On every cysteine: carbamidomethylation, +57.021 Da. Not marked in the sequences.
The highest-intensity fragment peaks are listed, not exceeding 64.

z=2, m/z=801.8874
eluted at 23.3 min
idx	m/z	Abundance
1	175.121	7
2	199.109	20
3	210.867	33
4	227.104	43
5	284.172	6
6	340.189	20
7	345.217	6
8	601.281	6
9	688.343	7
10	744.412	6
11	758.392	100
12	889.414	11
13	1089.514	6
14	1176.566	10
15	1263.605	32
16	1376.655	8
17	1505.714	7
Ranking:
1) PELSSSLSNSSTEHK (secure, 99%)
Chemical formula: C65H107N19O28
Calculated mass: 1601.7533 Da
Explained intensity: 54%
Cleavages seen: 9 of 14
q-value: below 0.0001
Peak annotations: 199.109 -> a2 | 227.104 -> b2 | 284.172 -> y2 | 340.189 -> b3 | 601.281 -> b6 | 688.343 -> y6 | 889.414 -> y8 | 1089.514 -> b11 | 1176.566 -> y11 | 1263.605 -> y12 | 1376.655 -> y13 | 1505.714 -> y14

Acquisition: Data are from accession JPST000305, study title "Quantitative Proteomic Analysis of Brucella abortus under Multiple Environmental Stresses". Organism of origin: Brucella abortus. Conditions of this sample: strain: 104-M; material: cells. Proteins were digested with trypsin. These spectra were measured on Q Exactive.